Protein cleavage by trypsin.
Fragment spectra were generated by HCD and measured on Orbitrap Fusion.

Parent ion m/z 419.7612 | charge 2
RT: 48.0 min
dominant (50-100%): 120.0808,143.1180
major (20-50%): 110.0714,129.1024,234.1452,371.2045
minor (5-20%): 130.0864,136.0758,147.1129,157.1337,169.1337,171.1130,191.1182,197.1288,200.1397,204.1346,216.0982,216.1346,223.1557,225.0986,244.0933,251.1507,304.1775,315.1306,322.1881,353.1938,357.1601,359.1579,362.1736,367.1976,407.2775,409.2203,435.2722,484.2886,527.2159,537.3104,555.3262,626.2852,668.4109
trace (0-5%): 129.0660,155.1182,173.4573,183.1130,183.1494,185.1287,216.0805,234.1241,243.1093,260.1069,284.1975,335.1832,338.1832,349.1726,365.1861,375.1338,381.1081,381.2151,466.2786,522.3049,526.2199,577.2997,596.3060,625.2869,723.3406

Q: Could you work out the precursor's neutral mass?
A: 837.508 Da, calculated as (m/z − 1.00728) × 2.

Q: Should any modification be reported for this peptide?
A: The answer is no.

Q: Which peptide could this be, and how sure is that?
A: GILALHSK
Certainty: 99%
Also possible: none in contention

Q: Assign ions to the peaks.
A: y1 +K at 147.1129, y2 +S at 234.1452, y3 +H at 371.2045, y4 +L at 484.2886, y5 +A at 555.3262, y6 +L at 668.4109, b2 +GI at 171.1130, b3 +L at 284.1975, y1-H2O at 129.1024, y1-NH3 at 130.0864, y2-H2O at 216.1346, y3-H2O at 353.1938, y4-H2O at 466.2786, y5-H2O at 537.3104, a2 at 143.1180, int LA-CO at 157.1337, int LA at 185.1287, int LH-CO at 223.1557, int HS at 225.0986, int LH at 251.1507, int ALH at 322.1881, int LHS at 338.1832, int ALHS at 409.2203, int LALH at 435.2722, imm. H at 110.0714